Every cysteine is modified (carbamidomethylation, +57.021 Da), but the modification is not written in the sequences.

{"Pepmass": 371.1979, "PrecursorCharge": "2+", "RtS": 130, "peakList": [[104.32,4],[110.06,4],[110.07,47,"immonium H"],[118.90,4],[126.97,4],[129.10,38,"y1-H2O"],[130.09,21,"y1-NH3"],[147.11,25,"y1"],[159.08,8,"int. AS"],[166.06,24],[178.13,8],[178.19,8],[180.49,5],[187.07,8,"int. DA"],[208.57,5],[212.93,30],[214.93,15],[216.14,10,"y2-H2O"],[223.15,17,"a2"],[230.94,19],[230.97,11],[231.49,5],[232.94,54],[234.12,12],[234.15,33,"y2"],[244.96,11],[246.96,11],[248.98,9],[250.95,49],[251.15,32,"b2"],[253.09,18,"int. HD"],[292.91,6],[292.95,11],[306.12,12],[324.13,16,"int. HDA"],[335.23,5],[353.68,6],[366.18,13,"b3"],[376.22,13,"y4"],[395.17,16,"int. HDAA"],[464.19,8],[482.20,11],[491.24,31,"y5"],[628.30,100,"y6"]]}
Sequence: LHDAASK (95%)
Monoisotopic mass: 740.3817 Da | Cleavages seen: 5 of 6 | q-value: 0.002 | Stretches of unproven order: none

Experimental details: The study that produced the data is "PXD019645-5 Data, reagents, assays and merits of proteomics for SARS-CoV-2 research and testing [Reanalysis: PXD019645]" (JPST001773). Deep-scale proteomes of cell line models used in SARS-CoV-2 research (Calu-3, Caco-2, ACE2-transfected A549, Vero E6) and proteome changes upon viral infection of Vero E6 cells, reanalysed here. The peptides result from digestion with trypsin. Recorded on Orbitrap Fusion Lumos.